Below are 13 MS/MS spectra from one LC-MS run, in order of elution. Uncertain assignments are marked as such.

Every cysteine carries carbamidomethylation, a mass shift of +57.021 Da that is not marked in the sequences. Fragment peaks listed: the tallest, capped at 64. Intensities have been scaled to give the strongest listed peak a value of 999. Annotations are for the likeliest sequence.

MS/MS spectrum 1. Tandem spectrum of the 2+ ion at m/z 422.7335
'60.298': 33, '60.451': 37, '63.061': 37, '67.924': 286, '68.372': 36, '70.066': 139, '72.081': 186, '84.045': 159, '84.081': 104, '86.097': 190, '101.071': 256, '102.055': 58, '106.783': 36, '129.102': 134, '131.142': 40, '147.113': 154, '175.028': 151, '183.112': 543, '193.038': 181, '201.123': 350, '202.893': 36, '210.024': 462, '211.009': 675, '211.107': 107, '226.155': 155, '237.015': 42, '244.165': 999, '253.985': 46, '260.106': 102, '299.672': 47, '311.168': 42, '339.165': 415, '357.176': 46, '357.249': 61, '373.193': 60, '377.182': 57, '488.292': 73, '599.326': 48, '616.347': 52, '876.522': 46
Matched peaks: 147.11 (y1); 244.17 (y2); 357.25 (y3); 488.29 (y4); 616.35 (y5); 357.18 (b3); 129.10 (y1-H2O); 226.16 (y2-H2O); 599.33 (y5-NH3); 211.11 (b2-H2O); 339.17 (b3-H2O); 102.06 (a1); 201.12 (a2); 260.11 (QM internal); 373.19 (QMI internal); 70.07 (Imm-P); 72.08 (Imm-V); 84.05 (Imm-E-H2O); 84.08 (Imm-K-NH3); 86.10 (Imm-L/I); 101.07 (Imm-Q)
Peptide: EVQMIPK
Confidence: weak, 50%
Runners-up: EVQMLPK [weak, 50%]

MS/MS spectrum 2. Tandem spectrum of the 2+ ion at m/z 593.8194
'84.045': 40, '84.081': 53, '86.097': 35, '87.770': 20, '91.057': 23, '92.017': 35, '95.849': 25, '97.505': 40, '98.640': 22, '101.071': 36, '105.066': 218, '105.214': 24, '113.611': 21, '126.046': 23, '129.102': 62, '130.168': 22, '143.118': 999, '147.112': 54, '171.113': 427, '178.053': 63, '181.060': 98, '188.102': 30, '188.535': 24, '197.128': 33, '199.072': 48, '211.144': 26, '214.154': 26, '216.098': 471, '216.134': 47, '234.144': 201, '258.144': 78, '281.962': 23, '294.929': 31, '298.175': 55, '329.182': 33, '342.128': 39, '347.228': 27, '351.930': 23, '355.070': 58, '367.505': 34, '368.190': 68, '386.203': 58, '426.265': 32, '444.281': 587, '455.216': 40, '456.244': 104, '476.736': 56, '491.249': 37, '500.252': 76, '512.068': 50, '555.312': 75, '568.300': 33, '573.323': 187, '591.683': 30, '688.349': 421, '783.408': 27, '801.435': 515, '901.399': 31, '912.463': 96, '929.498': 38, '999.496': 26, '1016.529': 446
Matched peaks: 147.11 (y1); 234.14 (y2); 347.23 (y3); 444.28 (y4); 573.32 (y5); 688.35 (y6); 801.44 (y7); 929.50 (y8); 1016.53 (y9); 171.11 (b2); 258.14 (b3); 386.20 (b4); 129.10 (y1-H2O); 216.13 (y2-H2O); 555.31 (y5-H2O); 912.46 (y8-NH3); 456.24 (y8-H2O^2); 999.50 (y9-NH3); 500.25 (y9-NH3^2); 368.19 (b4-H2O); 143.12 (a2); 188.10 (SQ-CO internal); 211.14 (PL internal); 216.10 (SQ internal); 298.18 (PLS internal); 329.18 (SQI internal); 342.13 (DEP internal); 455.22 (IDEP internal); 84.05 (Imm-E-H2O); 84.08 (Imm-K-NH3); 86.10 (Imm-L/I); 101.07 (Imm-Q)
Peptide: AVSQIDEPLSK
Confidence: very strong, 99%
Theoretical neutral mass: 1185.6241 Da
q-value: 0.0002

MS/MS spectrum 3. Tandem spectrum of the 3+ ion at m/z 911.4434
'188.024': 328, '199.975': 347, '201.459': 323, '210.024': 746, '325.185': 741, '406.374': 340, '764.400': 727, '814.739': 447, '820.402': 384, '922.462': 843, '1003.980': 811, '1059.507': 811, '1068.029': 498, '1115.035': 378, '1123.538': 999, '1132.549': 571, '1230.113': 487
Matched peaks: 764.40 (y13^2); 922.46 (y16^2); 1003.98 (y17^2); 1068.03 (y18^2); 1230.11 (y21^2); 1132.55 (b20^2); 1059.51 (b19-H2O^2); 1123.54 (b20-H2O^2); 325.19 (PVQ internal)
Peptide: SGEPVQQYGQMPVWTGPHRQHANK
Confidence: strong, 90%
Theoretical neutral mass: 2731.3038 Da
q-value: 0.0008

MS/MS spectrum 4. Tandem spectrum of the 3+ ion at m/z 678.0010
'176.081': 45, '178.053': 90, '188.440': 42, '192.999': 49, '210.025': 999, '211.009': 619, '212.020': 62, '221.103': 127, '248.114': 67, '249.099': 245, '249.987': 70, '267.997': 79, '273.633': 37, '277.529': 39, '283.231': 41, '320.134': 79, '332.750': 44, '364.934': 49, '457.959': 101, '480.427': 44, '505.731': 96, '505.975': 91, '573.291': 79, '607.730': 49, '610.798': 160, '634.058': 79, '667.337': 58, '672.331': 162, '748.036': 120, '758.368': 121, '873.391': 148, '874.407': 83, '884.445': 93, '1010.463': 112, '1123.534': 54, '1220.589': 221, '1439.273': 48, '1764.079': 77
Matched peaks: 573.29 (y5); 758.37 (y7); 873.39 (y8); 1010.46 (y9); 505.73 (y9^2); 1123.53 (y10); 1220.59 (y11); 610.80 (y11^2); 667.34 (y12^2); 248.11 (b2-H2O); 249.10 (b2-NH3); 320.13 (b3-NH3); 672.33 (prec-NH3^3)
Peptide: QHAFNTLPLHDANHFGGR
Confidence: strong, 90%
Theoretical neutral mass: 2030.9823 Da
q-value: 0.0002

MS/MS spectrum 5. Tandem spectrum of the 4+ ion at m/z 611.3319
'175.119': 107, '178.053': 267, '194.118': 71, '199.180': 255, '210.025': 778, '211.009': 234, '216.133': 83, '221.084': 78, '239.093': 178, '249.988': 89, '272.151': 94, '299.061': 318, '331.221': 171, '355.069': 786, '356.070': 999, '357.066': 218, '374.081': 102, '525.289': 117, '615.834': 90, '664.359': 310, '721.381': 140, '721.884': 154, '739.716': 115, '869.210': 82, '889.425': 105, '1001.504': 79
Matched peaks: 175.12 (y1); 331.22 (y2); 272.15 (y4^2); 615.83 (y10^2); 664.36 (y11^2); 721.38 (y12^2); 525.29 (y4-H2O); 199.18 (a2); 721.88 (y12^2+i)
Peptide: LLSKQFFHNPQAFEVIPDRR
Confidence: strong, 90%
Theoretical neutral mass: 2441.2968 Da
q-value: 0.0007

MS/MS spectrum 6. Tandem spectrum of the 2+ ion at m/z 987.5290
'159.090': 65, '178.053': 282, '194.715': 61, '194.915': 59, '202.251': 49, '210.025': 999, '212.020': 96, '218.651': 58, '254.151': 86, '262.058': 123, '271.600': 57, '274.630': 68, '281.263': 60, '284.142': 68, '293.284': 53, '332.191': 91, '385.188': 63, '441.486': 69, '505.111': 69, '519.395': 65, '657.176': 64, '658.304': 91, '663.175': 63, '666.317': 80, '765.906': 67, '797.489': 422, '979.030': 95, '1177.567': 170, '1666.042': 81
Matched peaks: 332.19 (y3); 797.49 (y8); 658.30 (b6); 1177.57 (b10); 666.32 (b12^2); 979.03 (prec-NH3^2); 254.15 (VPG internal); 385.19 (PWT internal); 159.09 (Imm-W)
Peptide: MPWTAAKEYVPGVVLNAK
Confidence: weak, 60%

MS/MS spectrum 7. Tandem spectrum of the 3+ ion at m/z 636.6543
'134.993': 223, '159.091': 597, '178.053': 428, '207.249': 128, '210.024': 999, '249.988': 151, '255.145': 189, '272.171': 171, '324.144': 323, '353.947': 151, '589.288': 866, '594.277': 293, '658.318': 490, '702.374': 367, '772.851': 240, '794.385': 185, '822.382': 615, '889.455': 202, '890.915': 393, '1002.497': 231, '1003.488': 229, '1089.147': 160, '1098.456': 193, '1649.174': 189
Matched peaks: 272.17 (y2); 589.29 (y4); 702.37 (y5); 1002.50 (y7); 324.14 (b2); 255.15 (y2-NH3); 159.09 (Imm-W)
Peptide: WHKANTPANWLWMPR
Confidence: strong, 90%
Theoretical neutral mass: 1906.9413 Da
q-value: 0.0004

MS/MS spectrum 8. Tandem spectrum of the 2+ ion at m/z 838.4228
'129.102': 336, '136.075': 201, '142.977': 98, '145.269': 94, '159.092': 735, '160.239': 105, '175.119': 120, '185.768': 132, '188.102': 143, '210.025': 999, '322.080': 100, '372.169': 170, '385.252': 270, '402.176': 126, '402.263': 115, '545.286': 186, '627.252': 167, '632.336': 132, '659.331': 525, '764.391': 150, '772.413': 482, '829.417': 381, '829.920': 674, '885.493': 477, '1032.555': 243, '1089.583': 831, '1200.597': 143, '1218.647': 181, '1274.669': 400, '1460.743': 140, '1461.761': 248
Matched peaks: 175.12 (y1); 385.25 (y3); 545.29 (y4); 659.33 (y5); 772.41 (y6); 885.49 (y7); 1032.56 (y8); 1089.58 (y9); 1274.67 (y11); 1460.74 (y12); 402.18 (b3); 627.25 (b6-NH3); 188.10 (a2); 829.42 (prec-H2O^2); 372.17 (WGQ internal); 159.09 (Imm-W); 829.92 (prec-H2O^2+i)
Peptide: QSWGQGFLINCPLR
Confidence: very strong, 99%
Theoretical neutral mass: 1674.8300 Da
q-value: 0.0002

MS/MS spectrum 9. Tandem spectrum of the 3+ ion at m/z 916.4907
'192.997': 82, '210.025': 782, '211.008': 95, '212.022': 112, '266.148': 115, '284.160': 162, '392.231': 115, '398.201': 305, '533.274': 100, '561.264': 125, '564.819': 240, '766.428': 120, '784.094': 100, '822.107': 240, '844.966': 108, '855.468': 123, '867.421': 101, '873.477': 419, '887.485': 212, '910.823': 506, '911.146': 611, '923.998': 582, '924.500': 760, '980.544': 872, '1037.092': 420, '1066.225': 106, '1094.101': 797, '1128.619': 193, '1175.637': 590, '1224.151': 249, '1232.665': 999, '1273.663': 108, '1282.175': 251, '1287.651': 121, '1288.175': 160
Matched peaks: 392.23 (y7^2); 1128.62 (y10); 564.82 (y10^2); 844.97 (y15^2); 873.48 (y16^2); 924.00 (y17^2); 980.54 (y18^2); 1037.09 (y19^2); 1094.10 (y20^2); 1175.64 (y21^2); 1232.67 (y22^2); 822.11 (y22^3); 1282.18 (y23^2); 887.49 (y24^3); 284.16 (b3); 398.20 (b4); 561.26 (b5); 766.43 (y7-NH3); 1224.15 (y22-NH3^2); 1273.66 (y23-NH3^2); 266.15 (b3-H2O); 533.27 (a5); 910.82 (prec-NH3^3); 924.50 (y17^2+i)
Peptide: SPVNYNLLTGFKAVDTMIPIGRGQR
Confidence: strong, 90%
Theoretical neutral mass: 2746.4589 Da
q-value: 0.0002

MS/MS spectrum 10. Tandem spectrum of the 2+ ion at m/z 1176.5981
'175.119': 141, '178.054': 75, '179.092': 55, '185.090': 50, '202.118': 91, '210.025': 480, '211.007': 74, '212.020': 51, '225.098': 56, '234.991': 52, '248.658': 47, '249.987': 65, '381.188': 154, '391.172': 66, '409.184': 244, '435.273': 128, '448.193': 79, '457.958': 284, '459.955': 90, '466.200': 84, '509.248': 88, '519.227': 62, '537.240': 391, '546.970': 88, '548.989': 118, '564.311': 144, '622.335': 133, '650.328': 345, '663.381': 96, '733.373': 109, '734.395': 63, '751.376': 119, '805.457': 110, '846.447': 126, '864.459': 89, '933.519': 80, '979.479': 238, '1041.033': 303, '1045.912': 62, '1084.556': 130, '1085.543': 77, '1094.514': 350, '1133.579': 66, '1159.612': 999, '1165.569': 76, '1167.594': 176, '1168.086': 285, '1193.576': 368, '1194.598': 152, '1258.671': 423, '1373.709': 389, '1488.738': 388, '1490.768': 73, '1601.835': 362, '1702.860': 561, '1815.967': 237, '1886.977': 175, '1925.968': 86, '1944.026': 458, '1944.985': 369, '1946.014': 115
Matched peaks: 175.12 (y1); 435.27 (y3); 564.31 (y4); 663.38 (y5); 805.46 (y7); 933.52 (y8); 1159.61 (y10); 1258.67 (y11); 1373.71 (y12); 1488.74 (y13); 1601.84 (y14); 1702.86 (y15); 1815.97 (y16); 1886.98 (y17); 1944.03 (y18); 1041.03 (y19^2); 1084.56 (y20^2); 185.09 (b2); 409.18 (b4); 466.20 (b5); 537.24 (b6); 650.33 (b7); 751.38 (b8); 864.46 (b9); 979.48 (b10); 1094.51 (b11); 1193.58 (b12); 1925.97 (y18-H2O); 391.17 (b4-H2O); 448.19 (b5-H2O); 519.23 (b6-H2O); 733.37 (b8-H2O); 846.45 (b9-H2O); 381.19 (a4); 509.25 (a6); 622.34 (a7); 1167.59 (prec-H2O^2); 1168.09 (prec-NH3^2); 225.10 (SH internal)
Peptide: SPSHGALTLDDVPEQAAVELFR
Confidence: very strong, 99%
Theoretical neutral mass: 2351.1757 Da
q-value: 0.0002

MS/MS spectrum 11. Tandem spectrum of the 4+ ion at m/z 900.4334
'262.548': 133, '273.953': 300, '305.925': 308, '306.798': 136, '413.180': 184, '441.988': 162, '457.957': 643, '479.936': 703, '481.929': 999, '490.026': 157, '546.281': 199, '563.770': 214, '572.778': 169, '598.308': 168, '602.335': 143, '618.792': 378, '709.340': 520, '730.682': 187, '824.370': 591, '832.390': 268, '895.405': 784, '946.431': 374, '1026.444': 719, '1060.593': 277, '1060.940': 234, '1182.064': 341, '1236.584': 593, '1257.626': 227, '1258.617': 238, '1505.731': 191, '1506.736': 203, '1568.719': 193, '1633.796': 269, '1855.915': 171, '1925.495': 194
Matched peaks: 546.28 (y4); 709.34 (y5); 824.37 (y6); 895.41 (y7); 1026.44 (y8); 1236.58 (y10); 618.79 (y10^2); 602.34 (b6); 832.39 (b8); 946.43 (b9); 572.78 (b11^2); 1257.63 (b12); 1505.73 (b14); 1182.06 (b21^2); 1568.72 (y27-NH3^2); 563.77 (b11-H2O^2); 413.18 (PWE internal); 1506.74 (b14+i)
Peptide: ARFAGVDDNPTITFKPWETSEPLMADYGWQR
Confidence: strong, 90%
Theoretical neutral mass: 3597.6987 Da
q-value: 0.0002

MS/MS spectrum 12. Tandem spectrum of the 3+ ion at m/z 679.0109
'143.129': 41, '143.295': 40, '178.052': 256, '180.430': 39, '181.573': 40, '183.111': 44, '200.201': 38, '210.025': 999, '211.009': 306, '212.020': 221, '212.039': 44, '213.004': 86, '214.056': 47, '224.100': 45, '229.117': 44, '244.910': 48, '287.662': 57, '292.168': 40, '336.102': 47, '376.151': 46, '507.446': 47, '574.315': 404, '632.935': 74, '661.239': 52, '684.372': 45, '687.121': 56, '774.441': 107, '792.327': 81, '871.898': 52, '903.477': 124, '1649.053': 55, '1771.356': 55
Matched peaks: 574.32 (y6); 287.66 (y6^2); 774.44 (y8); 903.48 (y9); 336.10 (b3); 792.33 (b7); 661.24 (b6-H2O); 376.15 (M[Oxidation]LD internal)
Peptide: GMM[Oxidation]LDDLLQVESIPGSVSK
Confidence: weak, 50%
Runners-up: GM[Oxidation]MLDDLLQVESIPGSVSK [weak, 40%]

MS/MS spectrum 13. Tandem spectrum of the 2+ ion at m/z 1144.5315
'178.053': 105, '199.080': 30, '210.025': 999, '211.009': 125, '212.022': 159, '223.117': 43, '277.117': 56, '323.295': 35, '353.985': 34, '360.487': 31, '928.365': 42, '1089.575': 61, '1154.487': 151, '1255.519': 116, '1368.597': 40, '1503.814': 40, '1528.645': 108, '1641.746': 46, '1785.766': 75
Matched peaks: 928.37 (y7); 1154.49 (y9); 1255.52 (y10); 1368.60 (y11); 1528.65 (y12); 1641.75 (y13); 1785.77 (y15); 277.12 (b2)
Peptide: EFLLGSICITPEMQESYDR
Confidence: strong, 90%
Theoretical neutral mass: 2287.0501 Da
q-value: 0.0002

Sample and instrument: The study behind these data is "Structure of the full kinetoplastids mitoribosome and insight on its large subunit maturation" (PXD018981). Species in the dataset: Leishmania tarentolae and Trypanosoma cruzi cruzi. Proteins were subjected to digestion with trypsin. Instrument = Q Exactive.